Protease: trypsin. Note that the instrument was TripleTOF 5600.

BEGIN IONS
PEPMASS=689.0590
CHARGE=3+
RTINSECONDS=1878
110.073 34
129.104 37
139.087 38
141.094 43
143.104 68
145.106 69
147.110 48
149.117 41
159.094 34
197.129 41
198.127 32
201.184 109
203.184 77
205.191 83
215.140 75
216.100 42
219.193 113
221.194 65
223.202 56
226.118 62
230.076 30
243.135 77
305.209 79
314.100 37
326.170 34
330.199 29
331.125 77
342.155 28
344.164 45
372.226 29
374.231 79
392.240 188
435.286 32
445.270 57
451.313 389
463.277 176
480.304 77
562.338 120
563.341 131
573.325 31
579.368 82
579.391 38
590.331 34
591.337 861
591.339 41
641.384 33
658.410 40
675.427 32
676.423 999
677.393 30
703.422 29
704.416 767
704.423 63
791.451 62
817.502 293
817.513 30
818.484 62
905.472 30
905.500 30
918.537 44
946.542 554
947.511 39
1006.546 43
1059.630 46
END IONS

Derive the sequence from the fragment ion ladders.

With m/z 689.0590 and charge 3+, the precursor has a neutral mass of 2064.155 Da.

The y ions, taken from the C-terminus, build up from water plus a proton (19.018):
y1 451.313: +432.295 = K(+304.21)
y2 579.368: +128.055 = Q
y3 676.423: +97.055 = P
y4 791.451: +115.028 = D
y5 905.500: +114.049 = N
y6 1006.546: +101.046 = T
The last y ion falls 1058.62 short of MH+, which corresponds to a gap (residues unknown)

b series read N-terminus first; origin at a proton (1.007):
b1 392.240: +391.233 = S with the terminal +304.21
b2 463.277: +71.037 = A
b3 591.339: +128.062 = Q
b4 704.423: +113.084 = L/I
b5 817.513: +113.090 = L/I
b6 946.542: +129.029 = E
b7 1059.630: +113.088 = L/I

The spectrum is assigned to (+304.21)-SAQLLEITNDPQK(+304.21), calculated mass 2064.168 Da. The mass differences alone cannot distinguish L from I.

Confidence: 0.99
Peak annotations: internal-PQ 226.118, internal-ND 230.076, internal-LE 243.135, whole tag 305.209, y3-NH3 2+ 330.199, internal-TND 331.125, b1 392.240, a2 435.286, b2-H2O 445.270, y1 451.313, b2 463.277, y2-NH3 562.338, a3 563.341, b3-H2O 573.325, y2 579.368, b3 591.339, y3-H2O 658.410, y3 676.423, b4 704.423, y4 791.451, b5 817.513, y5 905.500, b6 946.542, y6 1006.546, b7 1059.630